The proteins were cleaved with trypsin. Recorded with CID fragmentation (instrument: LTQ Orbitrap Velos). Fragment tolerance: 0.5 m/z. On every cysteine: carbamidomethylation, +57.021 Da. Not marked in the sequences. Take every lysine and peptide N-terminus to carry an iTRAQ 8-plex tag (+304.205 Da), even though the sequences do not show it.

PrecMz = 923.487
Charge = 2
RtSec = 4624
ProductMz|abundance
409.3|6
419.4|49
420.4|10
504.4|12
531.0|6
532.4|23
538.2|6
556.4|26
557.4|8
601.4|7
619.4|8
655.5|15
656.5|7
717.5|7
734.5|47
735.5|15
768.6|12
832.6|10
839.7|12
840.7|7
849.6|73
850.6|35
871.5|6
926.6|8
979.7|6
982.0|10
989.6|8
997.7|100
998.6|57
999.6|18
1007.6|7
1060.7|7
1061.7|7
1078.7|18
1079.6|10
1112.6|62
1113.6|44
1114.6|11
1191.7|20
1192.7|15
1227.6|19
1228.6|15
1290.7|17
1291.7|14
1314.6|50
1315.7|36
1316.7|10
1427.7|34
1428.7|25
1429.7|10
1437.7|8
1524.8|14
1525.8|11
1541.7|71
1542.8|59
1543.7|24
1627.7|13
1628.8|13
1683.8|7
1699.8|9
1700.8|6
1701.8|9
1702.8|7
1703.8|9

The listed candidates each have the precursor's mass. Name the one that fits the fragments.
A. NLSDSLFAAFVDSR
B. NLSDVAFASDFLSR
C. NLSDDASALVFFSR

C, which is NLSDDASALVFFSR. The number of matched b and y ions is 9 for A, 9 for B and 21 for C.

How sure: 0.99
Fragment assignments:
  409.3 y3
  419.4 b1
  420.4 b1 iso1
  504.4 a2
  532.4 b2
  538.2 y4-H2O
  556.4 y4
  557.4 y4 iso1
  601.4 b3-H2O
  619.4 b3
  655.5 y5
  656.5 y5 iso1
  717.5 b4-NH3
  734.5 b4
  735.5 b4 iso1
  768.6 y6
  832.6 b5-NH3
  839.7 y7
  840.7 y7 iso1
  849.6 b5
  850.6 b5 iso1
  926.6 y8
  979.7 y9-H2O
  989.6 b7-H2O
  997.7 y9
  998.6 y9 iso1
  1007.6 b7
  1060.7 b8-H2O
  1078.7 b8
  1079.6 b8 iso1
  1112.6 y10
  1113.6 y10 iso1
  1191.7 b9
  1192.7 b9 iso1
  1227.6 y11
  1228.6 y11 iso1
  1290.7 b10
  1291.7 b10 iso1
  1314.6 y12
  1315.7 y12 iso1
  1427.7 y13
  1428.7 y13 iso1
  1437.7 b11